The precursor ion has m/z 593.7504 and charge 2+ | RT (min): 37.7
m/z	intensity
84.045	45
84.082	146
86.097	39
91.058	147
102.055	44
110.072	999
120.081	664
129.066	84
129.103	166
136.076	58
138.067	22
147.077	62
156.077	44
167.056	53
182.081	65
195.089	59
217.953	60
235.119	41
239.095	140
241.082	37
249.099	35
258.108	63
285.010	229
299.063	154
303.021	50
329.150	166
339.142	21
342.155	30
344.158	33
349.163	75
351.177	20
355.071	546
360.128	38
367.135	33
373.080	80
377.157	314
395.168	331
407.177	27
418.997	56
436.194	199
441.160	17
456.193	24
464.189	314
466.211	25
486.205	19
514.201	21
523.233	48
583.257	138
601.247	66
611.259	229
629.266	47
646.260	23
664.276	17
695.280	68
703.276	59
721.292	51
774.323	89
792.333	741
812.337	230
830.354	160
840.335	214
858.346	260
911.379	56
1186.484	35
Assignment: EQHPGDGHFY, probability 99%
Modifications: none | Formula: C53H67N15O17 | Backbone bonds with an ion: 7 of 9 | Species: Homo sapiens | Observed mass: 1185.486 Da | Order taken from the database: E1-Q2, G5-D6
Identified fragments: 84.045 -> E-H2O immonium, 102.055 -> a1+, 110.072 -> H immonium, 120.081 -> F immonium, 136.076 -> Y immonium, 182.081 -> y1+, 195.089 -> int. GH, 235.119 -> int. HP, 241.082 -> b2-NH3+, 258.108 -> b2+, 329.150 -> y2+, 339.142 -> y6-H2O++, 342.155 -> int. GHF, 367.135 -> int. GDGH, 377.157 -> b3-H2O+, 395.168 -> b3+, 456.193 -> y8-H2O++, 464.189 -> int. PGDGH, 466.211 -> y3+, 523.233 -> y4+, 611.259 -> int. PGDGHF, 646.260 -> b6-H2O+, 664.276 -> b6+, 695.280 -> y6+, 703.276 -> b7-H2O+, 721.292 -> b7+, 774.323 -> y7-H2O+, 792.333 -> y7+, 830.354 -> a8+, 840.335 -> b8-H2O+, 858.346 -> b8+, 911.379 -> y8-H2O+

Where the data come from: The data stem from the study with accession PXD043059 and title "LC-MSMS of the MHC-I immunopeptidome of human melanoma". The sample comes from Homo sapiens. The sample: extract: MHC class I immunoprecipitated peptides. There was no protease digestion in this experiment. The instrument was orbitrap.